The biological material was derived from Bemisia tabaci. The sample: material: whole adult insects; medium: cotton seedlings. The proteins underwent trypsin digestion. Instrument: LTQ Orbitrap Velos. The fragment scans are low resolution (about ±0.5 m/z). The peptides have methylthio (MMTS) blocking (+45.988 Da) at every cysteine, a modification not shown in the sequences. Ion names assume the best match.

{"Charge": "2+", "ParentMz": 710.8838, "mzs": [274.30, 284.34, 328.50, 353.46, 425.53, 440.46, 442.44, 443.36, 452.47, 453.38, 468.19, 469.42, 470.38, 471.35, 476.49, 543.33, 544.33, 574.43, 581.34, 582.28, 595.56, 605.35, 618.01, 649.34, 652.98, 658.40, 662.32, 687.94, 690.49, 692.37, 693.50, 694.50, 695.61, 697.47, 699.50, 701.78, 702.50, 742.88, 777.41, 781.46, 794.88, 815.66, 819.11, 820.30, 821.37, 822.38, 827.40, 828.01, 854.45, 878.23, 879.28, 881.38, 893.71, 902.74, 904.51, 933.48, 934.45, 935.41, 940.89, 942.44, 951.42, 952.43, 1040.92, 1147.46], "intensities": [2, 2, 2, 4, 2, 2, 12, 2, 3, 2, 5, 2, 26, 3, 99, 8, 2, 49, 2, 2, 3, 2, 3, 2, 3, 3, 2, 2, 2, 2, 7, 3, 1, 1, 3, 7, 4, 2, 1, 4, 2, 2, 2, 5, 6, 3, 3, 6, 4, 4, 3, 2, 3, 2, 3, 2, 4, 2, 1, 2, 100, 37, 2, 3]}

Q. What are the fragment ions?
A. 543.33 y5; 658.40 y6; 854.45 y8; 951.42 y9; 476.49 y9++; 574.43 y11++; 618.01 y12++; 470.38 b4; 934.45 y9-NH3; 442.44 a4; 471.35 b4 M+1; 544.33 y5 M+1; 935.41 y9-NH3 M+1; 952.43 y9 M+1

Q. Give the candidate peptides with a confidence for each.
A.
* WSPVPPVDPALSR (high, 99%)

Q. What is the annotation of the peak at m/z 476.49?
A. m/z 476.49 represents y9++, namely the last 9 residues (PPVDPALSR), charge 2+.